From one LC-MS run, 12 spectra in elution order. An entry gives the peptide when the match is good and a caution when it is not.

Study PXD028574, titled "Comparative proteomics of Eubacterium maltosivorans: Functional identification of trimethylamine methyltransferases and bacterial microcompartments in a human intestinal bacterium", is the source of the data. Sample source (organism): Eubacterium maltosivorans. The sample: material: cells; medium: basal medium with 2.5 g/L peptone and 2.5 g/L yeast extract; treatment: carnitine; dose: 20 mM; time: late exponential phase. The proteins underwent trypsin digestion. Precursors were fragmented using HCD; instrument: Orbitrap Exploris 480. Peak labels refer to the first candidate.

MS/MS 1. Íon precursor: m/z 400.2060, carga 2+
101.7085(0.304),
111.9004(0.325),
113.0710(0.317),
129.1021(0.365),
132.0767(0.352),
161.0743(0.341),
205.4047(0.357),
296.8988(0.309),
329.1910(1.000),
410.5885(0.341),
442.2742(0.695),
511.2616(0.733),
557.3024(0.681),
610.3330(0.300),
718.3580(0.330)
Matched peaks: y3 (329.19) | y4 (442.27) | y5 (557.30)
Sequence: NQDLPGR (85%)
Monoisotopic mass: 798.3984 Da | Mass error: -1.2 ppm | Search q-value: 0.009 | Stretches of unproven order: N1-Q2, P5-R7

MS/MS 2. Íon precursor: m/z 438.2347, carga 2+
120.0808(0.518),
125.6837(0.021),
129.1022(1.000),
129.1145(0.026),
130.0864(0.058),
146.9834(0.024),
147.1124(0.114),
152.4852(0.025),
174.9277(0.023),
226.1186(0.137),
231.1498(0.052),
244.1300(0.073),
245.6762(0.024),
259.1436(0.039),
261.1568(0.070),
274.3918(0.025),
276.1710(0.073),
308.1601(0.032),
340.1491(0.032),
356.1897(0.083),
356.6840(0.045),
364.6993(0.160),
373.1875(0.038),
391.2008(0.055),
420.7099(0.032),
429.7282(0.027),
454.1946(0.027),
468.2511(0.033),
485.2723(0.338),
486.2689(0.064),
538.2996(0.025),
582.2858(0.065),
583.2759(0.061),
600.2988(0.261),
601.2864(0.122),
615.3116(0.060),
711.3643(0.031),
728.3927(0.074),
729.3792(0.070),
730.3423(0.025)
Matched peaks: y1 (147.11) | y4 (486.27) | y5^2 (308.16) | b2 (261.16) | b5 (615.31) | y1-H2O (129.10) | y1-NH3 (130.09) | y2-NH3 (244.13) | p-NH3^2 (429.73) | F immonium (120.08)
Sequence: LFEQPNK (40%); else FLEQPNK (10%)
The peaks leave doubt about the order of one residue pair.

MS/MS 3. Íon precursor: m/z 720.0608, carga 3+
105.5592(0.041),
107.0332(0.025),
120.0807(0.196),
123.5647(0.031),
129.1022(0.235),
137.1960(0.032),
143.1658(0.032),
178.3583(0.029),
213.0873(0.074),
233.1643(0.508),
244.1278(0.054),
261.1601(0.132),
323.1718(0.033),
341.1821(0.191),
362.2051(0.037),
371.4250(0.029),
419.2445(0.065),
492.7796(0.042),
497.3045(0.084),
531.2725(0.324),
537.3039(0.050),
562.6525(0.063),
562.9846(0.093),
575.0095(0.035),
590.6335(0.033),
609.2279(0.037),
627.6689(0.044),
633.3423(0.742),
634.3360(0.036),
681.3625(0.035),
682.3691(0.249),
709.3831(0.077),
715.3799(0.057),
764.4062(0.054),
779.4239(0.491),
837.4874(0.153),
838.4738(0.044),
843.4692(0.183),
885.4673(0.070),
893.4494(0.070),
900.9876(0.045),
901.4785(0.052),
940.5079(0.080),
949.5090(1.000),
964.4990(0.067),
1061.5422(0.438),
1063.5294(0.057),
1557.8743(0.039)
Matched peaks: -
Sequence: unknown

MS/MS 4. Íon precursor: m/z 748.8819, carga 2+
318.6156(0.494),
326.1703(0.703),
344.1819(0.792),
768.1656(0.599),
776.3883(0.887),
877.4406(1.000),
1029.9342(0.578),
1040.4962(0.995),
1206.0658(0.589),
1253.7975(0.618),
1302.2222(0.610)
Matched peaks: -
Sequence: no confident match

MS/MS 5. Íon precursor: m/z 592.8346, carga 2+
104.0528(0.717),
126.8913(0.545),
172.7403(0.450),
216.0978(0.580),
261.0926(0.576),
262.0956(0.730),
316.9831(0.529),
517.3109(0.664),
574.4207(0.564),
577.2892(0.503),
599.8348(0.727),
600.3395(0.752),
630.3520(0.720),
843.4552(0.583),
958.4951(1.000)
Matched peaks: y5 (630.35) | y7 (843.46) | y8 (958.50)
Sequence: LLDNVEVINR (90%)
Monoisotopic mass: 1183.6561 Da | Mass error: -1.2 ppm | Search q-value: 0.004 | Stretches of unproven order: N4-V5, E6-R10

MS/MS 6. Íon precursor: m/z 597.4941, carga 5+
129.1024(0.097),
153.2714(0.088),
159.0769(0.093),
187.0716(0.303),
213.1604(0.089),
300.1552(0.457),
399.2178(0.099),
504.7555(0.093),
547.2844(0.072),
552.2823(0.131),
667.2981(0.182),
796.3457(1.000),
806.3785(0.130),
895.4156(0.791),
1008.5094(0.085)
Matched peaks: -
Sequence: not identified

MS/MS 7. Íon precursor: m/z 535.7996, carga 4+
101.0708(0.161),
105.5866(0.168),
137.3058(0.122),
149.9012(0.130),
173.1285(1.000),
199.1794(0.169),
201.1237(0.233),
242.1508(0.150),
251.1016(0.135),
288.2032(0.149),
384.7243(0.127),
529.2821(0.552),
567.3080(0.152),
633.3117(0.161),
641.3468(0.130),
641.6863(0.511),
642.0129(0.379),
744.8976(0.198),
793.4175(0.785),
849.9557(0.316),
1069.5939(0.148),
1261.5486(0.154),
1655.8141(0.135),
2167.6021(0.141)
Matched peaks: y2 (288.20) | y5 (633.31) | y12^2 (744.90) | y13^2 (793.42) | y13^3 (529.28) | y14^2 (849.96) | b2 (201.12) | a2 (173.13) | internal LQ (242.15) | Q immonium (101.07)
Sequence: SLQILPEKYHGLKDTELR (90%)
Monoisotopic mass: 2139.1688 Da | Mass error: +0.2 ppm | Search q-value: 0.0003 | Stretches of unproven order: S1-L2, Q3-I4, E7-K13, D14-E16, L17-R18

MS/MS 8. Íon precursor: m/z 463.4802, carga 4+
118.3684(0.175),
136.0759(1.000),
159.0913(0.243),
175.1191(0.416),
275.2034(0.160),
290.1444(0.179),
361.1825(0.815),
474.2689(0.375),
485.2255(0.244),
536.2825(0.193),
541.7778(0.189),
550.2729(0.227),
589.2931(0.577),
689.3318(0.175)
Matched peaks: y1 (175.12) | y2 (290.14) | y3 (361.18) | y4 (474.27) | y5 (589.29) | b9^2 (550.27) | b11^2 (689.33) | b8-NH3^2 (485.23) | Y immonium (136.08) | W immonium (159.09)
Sequence: KDANKEWNLYDLADR (90%)
Monoisotopic mass: 1849.8959 Da | Mass error: -2.3 ppm | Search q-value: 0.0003 | Stretches of unproven order: K1-L9

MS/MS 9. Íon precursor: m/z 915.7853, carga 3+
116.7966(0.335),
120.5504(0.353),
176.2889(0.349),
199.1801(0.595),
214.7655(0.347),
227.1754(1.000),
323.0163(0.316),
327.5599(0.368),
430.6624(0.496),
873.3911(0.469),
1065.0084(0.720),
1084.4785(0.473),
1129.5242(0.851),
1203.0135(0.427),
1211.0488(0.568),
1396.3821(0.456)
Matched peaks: y10 (1084.48) | y19^2 (1065.01) | b2 (227.18) | a2 (199.18)
Sequence: LLVYQAAELKEHHEPYGMESAMAK (60%)

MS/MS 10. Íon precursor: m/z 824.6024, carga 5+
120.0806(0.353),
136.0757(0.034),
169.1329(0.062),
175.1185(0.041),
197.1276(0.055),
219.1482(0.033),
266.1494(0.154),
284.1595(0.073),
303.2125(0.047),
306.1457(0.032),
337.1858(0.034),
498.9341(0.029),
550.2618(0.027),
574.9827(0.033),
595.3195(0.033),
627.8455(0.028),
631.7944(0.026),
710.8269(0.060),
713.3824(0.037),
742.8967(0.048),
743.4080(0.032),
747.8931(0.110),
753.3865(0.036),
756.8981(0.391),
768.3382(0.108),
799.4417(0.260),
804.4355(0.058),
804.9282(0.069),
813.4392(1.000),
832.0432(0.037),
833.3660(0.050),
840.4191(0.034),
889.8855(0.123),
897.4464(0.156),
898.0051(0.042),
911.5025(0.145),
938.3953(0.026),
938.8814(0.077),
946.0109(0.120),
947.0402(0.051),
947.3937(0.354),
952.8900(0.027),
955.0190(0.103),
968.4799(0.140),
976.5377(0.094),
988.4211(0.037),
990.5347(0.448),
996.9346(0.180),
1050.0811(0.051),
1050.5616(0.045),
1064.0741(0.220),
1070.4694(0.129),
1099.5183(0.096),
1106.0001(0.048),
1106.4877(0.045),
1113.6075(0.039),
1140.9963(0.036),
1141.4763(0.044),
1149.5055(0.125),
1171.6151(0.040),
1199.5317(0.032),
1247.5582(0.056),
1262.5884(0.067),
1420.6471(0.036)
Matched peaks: y1 (175.12) | y2 (303.21) | y4 (595.32) | y6 (753.39) | y7 (840.42) | y8 (897.45) | y9 (968.48) | y10 (1099.52) | y10^2 (550.26) | y11 (1262.59) | y11^2 (631.79) | y13 (1420.65) | y13^2 (710.83) | y14^2 (768.34) | y16^2 (889.89) | y17^2 (947.39) | y18^2 (996.93) | y19^2 (1070.47) | y20^2 (1106.00) | y21^2 (1149.51) | y23^2 (1247.56) | y23^3 (832.04) | b10^2 (627.85) | b12^2 (713.38) | b13^2 (756.90) | b14^2 (813.44) | b15^3 (574.98) | b16^2 (911.50) | b17^2 (955.02) | b18^2 (990.53) | b19^2 (1064.07) | b20^2 (1113.61) | y17-H2O^2 (938.40) | y17-NH3^2 (938.88) | y18-NH3^2 (988.42) | y21-NH3^2 (1141.00) | b13-H2O^2 (747.89) | b14-H2O^2 (804.44) | b14-NH3^2 (804.93) | b17-H2O^2 (946.01) | internal PV-CO (169.13) | internal PV (197.13) | internal PVS-H2O (266.15) | internal PVS (284.16) | internal SAF (306.15) | F immonium (120.08) | Y immonium (136.08)
Sequence: EILRPVNRFEGNSIPVSAFVDNEDGTYMAGSSAYEKR (99%)
Monoisotopic mass: 4117.9804 Da | Mass error: -1.1 ppm | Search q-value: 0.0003 | Stretches of unproven order: E1-E10, G11-N12, N22-E23, G25-T26, S32-A33, Y34-E35

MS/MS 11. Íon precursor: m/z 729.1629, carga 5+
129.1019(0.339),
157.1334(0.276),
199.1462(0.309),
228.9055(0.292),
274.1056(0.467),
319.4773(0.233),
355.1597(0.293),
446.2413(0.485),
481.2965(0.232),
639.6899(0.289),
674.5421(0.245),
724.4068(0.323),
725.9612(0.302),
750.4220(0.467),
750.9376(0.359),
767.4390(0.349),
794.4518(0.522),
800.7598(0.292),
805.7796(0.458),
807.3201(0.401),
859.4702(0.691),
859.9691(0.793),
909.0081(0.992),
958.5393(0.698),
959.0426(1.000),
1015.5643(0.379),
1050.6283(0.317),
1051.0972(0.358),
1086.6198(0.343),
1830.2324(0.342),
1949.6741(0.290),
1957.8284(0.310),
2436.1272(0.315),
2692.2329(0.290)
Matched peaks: -
Sequence: no confident match

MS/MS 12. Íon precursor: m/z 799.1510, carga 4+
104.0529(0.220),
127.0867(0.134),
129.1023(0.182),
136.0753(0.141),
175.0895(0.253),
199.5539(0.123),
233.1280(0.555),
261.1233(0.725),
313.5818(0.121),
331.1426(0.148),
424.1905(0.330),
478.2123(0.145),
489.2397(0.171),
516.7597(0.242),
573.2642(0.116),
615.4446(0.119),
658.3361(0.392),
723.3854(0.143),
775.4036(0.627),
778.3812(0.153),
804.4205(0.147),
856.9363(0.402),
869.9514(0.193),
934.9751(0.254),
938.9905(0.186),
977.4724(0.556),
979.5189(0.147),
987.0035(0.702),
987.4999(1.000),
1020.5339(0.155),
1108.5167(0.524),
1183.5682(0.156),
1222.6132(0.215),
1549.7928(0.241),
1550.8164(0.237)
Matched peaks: -
Sequence: none found